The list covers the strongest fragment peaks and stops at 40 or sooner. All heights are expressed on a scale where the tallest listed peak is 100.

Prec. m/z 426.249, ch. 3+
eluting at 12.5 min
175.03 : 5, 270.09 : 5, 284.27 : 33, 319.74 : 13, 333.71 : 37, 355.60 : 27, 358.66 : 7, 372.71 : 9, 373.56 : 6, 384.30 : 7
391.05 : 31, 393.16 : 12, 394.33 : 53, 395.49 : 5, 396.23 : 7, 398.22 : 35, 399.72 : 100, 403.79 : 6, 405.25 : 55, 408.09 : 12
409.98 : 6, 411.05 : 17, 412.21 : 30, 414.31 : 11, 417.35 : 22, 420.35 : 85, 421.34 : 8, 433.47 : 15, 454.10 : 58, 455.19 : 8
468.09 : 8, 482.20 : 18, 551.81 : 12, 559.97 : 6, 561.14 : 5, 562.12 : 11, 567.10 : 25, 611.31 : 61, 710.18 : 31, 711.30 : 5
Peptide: (tmt)-SHIVEAHVR
Certainty: 0.95
Modified residues: a TMT 6/10/11-plex tag on the N-terminus
Chemical formula: C53[13C]4H94N17[15N]O15
Theoretical neutral mass: 1275.7251 Da
Intensity explained: 57%
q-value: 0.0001
Neutral mass: 1275.725 Da
Order not fixed by the main ion series: S1-H2, H7-V8
Fragment ions: 175.03 (y1+); 284.27 (b3++); 333.71 (b4++); 355.60 (y6++); 393.16 (y3-H2O+); 398.22 (b5++); 411.05 (y3+); 412.21 (y7++); 420.35 (prec-H2O+++); 433.47 (b6++); 454.10 (b2+); 455.19 (b2+ isotope); 482.20 (y4+); 551.81 (b8++); 567.10 (b3+); 611.31 (y5+); 710.18 (y6+); 711.30 (y6+ isotope)

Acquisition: Taxon: Mus musculus. Enzyme: trypsin. Ions fragmented via CID. Fragments were measured at unit resolution, so match them within 0.5 m/z.